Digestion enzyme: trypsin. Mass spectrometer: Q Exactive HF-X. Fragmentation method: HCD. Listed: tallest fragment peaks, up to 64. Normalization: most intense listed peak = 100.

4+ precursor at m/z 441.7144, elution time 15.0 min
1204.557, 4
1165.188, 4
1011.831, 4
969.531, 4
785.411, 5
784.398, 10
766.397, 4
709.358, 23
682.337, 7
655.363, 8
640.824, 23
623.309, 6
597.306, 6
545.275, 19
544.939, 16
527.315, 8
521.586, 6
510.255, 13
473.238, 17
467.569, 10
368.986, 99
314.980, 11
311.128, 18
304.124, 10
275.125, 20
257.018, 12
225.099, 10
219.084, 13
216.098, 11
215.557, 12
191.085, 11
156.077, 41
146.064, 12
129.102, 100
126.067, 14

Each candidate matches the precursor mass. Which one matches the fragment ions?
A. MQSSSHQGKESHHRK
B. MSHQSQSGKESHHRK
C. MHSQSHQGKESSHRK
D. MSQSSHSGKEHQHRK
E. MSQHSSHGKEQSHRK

E, MSQHSSHGKEQSHRK. The number of matched b and y ions is 3 for A, 3 for B, 4 for C, 3 for D and 9 for E.

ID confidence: 99%
Peak identities: y1-H2O 129.102, a2 191.085, y12 3+ 473.238, y4 527.315, y14 3+ 544.939, y9-NH3 2+ 545.275, y10 2+ 597.306, y11 2+ 640.824, y5 655.363, y12 2+ 709.358, y6-H2O 766.397, y6 784.398, y8 969.531